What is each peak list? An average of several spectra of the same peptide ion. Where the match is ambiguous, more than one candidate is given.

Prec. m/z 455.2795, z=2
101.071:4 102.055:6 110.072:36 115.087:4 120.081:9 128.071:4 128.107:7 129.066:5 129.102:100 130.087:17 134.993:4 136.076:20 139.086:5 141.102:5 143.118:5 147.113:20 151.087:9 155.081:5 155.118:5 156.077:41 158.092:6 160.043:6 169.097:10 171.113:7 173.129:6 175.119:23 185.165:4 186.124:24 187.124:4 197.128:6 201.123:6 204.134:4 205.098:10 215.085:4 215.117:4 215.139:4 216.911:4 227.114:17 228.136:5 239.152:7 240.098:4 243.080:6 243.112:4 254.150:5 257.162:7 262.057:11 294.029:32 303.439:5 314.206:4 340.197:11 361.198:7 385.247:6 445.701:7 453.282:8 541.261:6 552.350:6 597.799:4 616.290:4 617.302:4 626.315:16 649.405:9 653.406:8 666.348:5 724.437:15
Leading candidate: GKATVILAH (0.99)
Modified residues: none
Chemical formula: C41H72N12O11
Protein match: Pyruvate dehydrogenase E1 component (aceE, P0AFG8)
Position in protein: 382-390
Fragment assignments:
101.071 4 none
102.055 6 none
110.072 36 imm(H)
115.087 4 none
120.081 9 none
128.071 4 none
128.107 7 none
129.066 5 none
129.102 100 none
130.087 17 none
134.993 4 none
136.076 20 none
139.086 5 none
141.102 5 none
143.118 5 none
147.113 20 none
151.087 9 none
155.081 5 none
155.118 5 none
156.077 41 y1
158.092 6 none
160.043 6 none
169.097 10 b2-NH3
171.113 7 none
173.129 6 none
175.119 23 none
185.165 4 none
186.124 24 b2
187.124 4 b2+i
197.128 6 none
201.123 6 none
204.134 4 none
205.098 10 none
215.085 4 none
215.117 4 none
215.139 4 none
216.911 4 none
227.114 17 y2
228.136 5 none
239.152 7 b3-H2O
240.098 4 none
243.080 6 none
243.112 4 none
254.150 5 none
257.162 7 b3
262.057 11 none
294.029 32 none
303.439 5 none
314.206 4 int TVI
340.197 11 y3
361.198 7 none
385.247 6 int ATVI
445.701 7 none
453.282 8 y4
541.261 6 none
552.350 6 y5
597.799 4 none
616.290 4 none
617.302 4 none
626.315 16 none
649.405 9 none
653.406 8 y6
666.348 5 none
724.437 15 y7

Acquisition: Source species: Escherichia coli. Fragmentation | HCD.